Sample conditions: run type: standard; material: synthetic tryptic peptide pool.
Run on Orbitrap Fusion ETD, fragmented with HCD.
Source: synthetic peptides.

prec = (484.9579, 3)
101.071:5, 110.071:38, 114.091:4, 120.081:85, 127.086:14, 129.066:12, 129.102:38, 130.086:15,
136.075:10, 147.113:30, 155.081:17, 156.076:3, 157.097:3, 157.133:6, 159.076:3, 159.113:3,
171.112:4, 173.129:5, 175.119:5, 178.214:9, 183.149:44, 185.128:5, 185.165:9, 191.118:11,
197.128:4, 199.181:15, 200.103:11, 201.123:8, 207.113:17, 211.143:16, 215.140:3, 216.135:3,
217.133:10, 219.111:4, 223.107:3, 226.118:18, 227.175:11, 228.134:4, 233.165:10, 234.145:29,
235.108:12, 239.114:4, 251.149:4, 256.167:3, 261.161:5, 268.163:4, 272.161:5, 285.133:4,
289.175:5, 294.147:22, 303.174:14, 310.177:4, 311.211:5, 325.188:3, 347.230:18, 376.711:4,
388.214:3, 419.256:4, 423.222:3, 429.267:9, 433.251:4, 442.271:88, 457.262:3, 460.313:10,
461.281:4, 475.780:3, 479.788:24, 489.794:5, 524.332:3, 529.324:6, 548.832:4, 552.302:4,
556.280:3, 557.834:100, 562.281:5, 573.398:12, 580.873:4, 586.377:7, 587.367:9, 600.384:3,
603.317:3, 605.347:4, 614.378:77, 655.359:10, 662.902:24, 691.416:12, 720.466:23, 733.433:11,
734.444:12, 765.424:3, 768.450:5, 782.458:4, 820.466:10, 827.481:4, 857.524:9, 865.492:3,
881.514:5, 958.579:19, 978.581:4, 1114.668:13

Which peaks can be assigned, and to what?
y1 +K 147.113
y2 +S 234.145
y3 +L 347.230
y4 +I 460.313
y5 +L 573.398
y6 +F 720.466
y7 +H 857.524
y7++ 429.267
y8 +T 958.579
y8++ 479.788
y9++ +V 529.324
y10 +G 1114.668
y10++ 557.834
y11++ +L 614.378
y12++ +P 662.902
y12+++ 442.271
y13++ +G 691.416
y13+++ 461.281
b2 +AG 129.066
b3 +P 226.118
y1-H2O 129.102
y1-NH3 130.086
y2-H2O 216.135
y10-H2O++ 548.832
a2 101.071
int. GP-CO 127.086
int. GP 155.081
int. GV 157.097
int. LG 171.112
int. VT-CO 173.129
int. PL-CO 183.149
int. LI-CO 199.181
int. VT 201.123
int. PL 211.143
int. LI 227.175
int. FL-CO 233.165
int. TH 239.114
int. FL 261.161
int. GPL 268.163
int. HF 285.133
int. GPLG 325.188
int. PLGVTH 605.347
Imm-H 110.071
Imm-F 120.081

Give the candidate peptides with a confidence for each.
#1 AGPLGVTHFLILSK	0.99